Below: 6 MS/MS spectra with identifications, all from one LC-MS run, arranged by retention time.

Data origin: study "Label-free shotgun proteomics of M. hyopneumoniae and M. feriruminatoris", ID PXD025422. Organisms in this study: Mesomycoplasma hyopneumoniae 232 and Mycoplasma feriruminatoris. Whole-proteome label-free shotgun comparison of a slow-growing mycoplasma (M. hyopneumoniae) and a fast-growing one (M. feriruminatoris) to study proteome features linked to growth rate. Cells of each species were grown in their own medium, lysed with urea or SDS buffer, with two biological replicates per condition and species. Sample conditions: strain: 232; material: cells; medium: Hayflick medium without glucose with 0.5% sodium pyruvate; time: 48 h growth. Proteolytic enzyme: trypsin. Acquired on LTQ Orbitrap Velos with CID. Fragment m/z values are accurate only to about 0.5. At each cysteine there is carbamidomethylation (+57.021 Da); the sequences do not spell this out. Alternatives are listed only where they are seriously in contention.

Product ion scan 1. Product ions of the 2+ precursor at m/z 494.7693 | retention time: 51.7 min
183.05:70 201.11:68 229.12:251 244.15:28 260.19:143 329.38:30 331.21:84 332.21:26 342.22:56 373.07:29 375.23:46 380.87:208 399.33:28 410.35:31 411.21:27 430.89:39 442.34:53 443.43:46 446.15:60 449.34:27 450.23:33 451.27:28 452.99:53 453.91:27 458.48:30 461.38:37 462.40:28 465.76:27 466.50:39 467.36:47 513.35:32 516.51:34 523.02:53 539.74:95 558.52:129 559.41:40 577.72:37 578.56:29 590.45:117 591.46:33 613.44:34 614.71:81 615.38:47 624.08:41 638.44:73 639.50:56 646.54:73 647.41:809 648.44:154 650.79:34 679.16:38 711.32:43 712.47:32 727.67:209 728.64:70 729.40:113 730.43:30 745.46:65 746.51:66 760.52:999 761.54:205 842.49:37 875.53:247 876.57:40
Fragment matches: 260.19 y2+ +IK, 375.23 y3+ +D, 590.45 y5+ +NT, 647.41 y6+ +G, 760.52 y7+ +I, 380.87 y7++, 875.53 y8+ +D, 229.12 b2+ +ID, 342.22 b3+ +I, 399.33 b4+ +G, 513.35 b5+ +N, 729.40 b7+ +TD, 842.49 b8+ +I, 711.32 b7-H2O+, 201.11 a2+, 591.46 y5+ M+1, 648.44 y6+ M+1, 730.43 b7+ M+1, 761.54 y7+ M+1, 876.57 y8+ M+1
Matches:
#1 IDIGNTDIK | 0.99
Mods: none | Monoisotopic mass: 987.5237 Da | Bonds covered: 8 of 8 | Protein's organism: Mesomycoplasma hyopneumoniae

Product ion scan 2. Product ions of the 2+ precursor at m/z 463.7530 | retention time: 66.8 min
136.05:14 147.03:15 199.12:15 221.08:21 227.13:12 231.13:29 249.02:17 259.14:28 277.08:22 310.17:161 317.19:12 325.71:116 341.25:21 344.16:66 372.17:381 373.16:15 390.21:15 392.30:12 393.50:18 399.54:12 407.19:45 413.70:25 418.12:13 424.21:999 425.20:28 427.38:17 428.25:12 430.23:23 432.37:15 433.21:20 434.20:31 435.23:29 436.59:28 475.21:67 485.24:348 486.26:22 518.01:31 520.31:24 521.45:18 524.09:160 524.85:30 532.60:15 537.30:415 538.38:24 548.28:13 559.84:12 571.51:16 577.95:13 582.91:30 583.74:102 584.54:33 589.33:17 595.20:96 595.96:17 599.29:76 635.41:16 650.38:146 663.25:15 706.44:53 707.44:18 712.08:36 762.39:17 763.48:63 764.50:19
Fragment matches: 520.31 y4+, 706.44 y6+ +AD, 763.48 y7+ +G, 221.08 b2+ +YG, 407.19 b4+ +AD, 707.44 y6+ M+1, 764.50 y7+ M+1
Matches:
#1 YGADFIIK | 0.90
#2 EFLINYK | 0.05
Mods: none | Monoisotopic mass: 925.4909 Da | Bonds covered: 3 of 7 | Protein's organism: Mesomycoplasma hyopneumoniae

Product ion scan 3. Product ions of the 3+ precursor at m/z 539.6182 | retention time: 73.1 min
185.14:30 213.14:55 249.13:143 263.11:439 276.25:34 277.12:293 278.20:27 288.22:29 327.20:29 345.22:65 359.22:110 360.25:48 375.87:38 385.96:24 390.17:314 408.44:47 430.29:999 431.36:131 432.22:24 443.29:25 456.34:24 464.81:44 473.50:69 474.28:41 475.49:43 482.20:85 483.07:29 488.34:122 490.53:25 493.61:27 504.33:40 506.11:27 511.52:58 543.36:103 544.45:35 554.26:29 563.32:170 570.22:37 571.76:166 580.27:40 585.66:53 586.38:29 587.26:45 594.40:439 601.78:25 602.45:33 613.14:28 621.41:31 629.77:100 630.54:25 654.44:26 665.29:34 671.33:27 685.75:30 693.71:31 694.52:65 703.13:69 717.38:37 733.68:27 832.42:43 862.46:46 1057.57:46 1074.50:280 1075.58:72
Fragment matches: 288.22 y2+ +LR, 359.22 y3+ +A, 430.29 y4+ +A, 543.36 y5+ +I, 671.33 y6+ +Q, 213.14 b2+ +LV, 488.34 b4+ +FQ, 602.45 b5+ +N, 717.38 b6+ +D, 832.42 b7+ +D, 1074.50 b9+ +NQ, 594.40 b10++ +I, 665.29 b12++ +AA, 654.44 y6-NH3+, 185.14 a2+, 629.77 b11++ or y11++, 431.36 y4+ M+1, 544.45 y5+ M+1, 1075.58 b9+ M+1
Matches:
#1 LVFQNDDNQIAALR | 0.99
Mods: none | Monoisotopic mass: 1615.8318 Da | Bonds covered: 10 of 13 | Protein's organism: Mesomycoplasma hyopneumoniae

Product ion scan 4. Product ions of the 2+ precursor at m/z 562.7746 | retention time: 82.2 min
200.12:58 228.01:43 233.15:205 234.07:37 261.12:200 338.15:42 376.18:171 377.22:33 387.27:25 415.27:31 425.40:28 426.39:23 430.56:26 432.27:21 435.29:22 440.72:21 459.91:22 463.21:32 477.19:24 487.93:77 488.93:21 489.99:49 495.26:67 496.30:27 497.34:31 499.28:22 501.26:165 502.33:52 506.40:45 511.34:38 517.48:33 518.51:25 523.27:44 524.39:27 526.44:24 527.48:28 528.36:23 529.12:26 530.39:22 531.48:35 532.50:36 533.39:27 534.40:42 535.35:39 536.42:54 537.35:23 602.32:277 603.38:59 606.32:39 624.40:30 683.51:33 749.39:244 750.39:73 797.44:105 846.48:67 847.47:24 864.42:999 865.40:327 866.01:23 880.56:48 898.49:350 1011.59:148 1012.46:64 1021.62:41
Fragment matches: 338.15 y2+ +YR, 501.26 y3+ +Y, 602.32 y4+ +T, 749.39 y5+ +F, 864.42 y6+ +D, 1011.59 y7+ +F, 261.12 b2+ +IF, 376.18 b3+ +D, 523.27 b4+ +F, 624.40 b5+ +T, 846.48 y6-H2O+, 606.32 b5-H2O+, 233.15 a2+, 495.26 a4+, 377.22 b3+ M+1, 502.33 y3+ M+1, 603.38 y4+ M+1, 750.39 y5+ M+1, 865.40 y6+ M+1, 1012.46 y7+ M+1
Matches:
#1 IFDFTYYR | 0.99
Mods: none | Monoisotopic mass: 1123.5338 Da | Bonds covered: 6 of 7 | Protein's organism: Mesomycoplasma hyopneumoniae

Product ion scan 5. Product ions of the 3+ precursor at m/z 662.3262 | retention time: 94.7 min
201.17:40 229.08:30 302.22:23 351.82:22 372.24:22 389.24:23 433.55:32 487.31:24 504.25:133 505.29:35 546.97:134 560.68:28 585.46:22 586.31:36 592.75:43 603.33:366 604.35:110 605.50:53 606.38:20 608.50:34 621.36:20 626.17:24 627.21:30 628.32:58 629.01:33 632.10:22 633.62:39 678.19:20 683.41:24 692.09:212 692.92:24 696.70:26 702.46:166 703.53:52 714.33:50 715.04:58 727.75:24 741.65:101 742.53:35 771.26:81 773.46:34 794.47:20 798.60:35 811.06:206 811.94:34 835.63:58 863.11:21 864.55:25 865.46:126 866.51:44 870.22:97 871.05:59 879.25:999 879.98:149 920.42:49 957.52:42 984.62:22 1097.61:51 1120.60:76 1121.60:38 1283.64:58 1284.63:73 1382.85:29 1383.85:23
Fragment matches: 389.24 y3+ +QNK, 504.25 y4+ +D, 603.33 y5+ +V, 302.22 y5++, 702.46 y6+ +V, 351.82 y6++, 865.46 y7+ +Y, 714.33 y11++, 771.26 y12++ +L, 835.63 y13++ +E, 879.25 y14++ +S, 229.08 b2+ +DI, 794.47 b7+, 957.52 b8+ +Y, 1120.60 b9+ +Y, 1283.64 b10+ +Y, 692.09 b11++ +V, 741.65 b12++ +V, 863.11 b14++ +DQ, 372.24 y3-NH3+, 487.31 y4-NH3+, 870.22 y14-H2O++, 201.17 a2+, 505.29 y4+ M+1, 604.35 y5+ M+1, 703.53 y6+ M+1, 866.51 y7+ M+1, 1121.60 b9+ M+1
Matches:
#1 DISELVHYYYVVDQNK | 0.99
Mods: none | Monoisotopic mass: 1983.9578 Da | Bonds covered: 12 of 15 | Protein's organism: Mesomycoplasma hyopneumoniae

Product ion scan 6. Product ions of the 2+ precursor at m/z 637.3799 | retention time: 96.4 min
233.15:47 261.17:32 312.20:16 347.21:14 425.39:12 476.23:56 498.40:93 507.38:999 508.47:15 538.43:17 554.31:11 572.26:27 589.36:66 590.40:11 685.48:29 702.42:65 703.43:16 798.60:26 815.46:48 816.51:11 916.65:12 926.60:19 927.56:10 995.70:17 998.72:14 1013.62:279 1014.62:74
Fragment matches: 347.21 y3+ +ATR, 476.23 y4+ +E, 589.36 y5+ +L, 702.42 y6+ +L, 815.46 y7+ +L, 1013.62 y9+ +PT, 507.38 y9++, 261.17 b2+ +FI, 685.48 b6+, 798.60 b7+ +L, 498.40 y9-H2O++, 554.31 b5-H2O+, 233.15 a2+, 590.40 y5+ M+1, 703.43 y6+ M+1, 816.51 y7+ M+1, 1014.62 y9+ M+1
Matches:
#1 FIPTLLLEATR | 0.99
Mods: none | Monoisotopic mass: 1272.7442 Da | Bonds covered: 6 of 10 | Protein's organism: Mesomycoplasma hyopneumoniae